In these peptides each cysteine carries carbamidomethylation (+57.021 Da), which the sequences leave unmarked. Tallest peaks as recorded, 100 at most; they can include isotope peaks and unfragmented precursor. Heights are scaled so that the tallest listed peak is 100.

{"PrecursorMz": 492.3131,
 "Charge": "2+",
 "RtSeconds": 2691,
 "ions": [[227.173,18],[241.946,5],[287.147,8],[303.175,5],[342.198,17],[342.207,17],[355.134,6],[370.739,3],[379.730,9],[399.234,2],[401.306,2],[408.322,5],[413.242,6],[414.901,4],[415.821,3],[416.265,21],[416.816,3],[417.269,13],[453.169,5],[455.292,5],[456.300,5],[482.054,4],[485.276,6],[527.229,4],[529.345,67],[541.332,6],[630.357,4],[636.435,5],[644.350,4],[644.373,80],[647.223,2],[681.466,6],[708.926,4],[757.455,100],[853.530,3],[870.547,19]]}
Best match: LLLDILAGR (fairly high)
Formula: C45H82N12O12; Calculated monoisotopic mass: 982.6175 Da; Explained intensity: 70%; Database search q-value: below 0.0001; Observed mass: 982.612 Da; Order not fixed by the main ion series: A7-R9
Peak identities:
  227.173 b2
  303.175 y3
  399.234 y4-NH3
  413.242 int(DILA)
  416.265 y4
  455.292 b4
  529.345 y5
  644.373 y6
  681.466 b6
  757.455 y7
  853.530 y8-NH3
  870.547 y8

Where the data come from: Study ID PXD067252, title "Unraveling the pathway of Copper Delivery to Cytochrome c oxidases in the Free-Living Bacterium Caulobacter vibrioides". The sample material stems from Caulobacter vibrioides NA1000. Sample conditions: strain: NA1000; material: whole cells. Protease for the digest: trypsin. Which instrument? timsTOF Pro.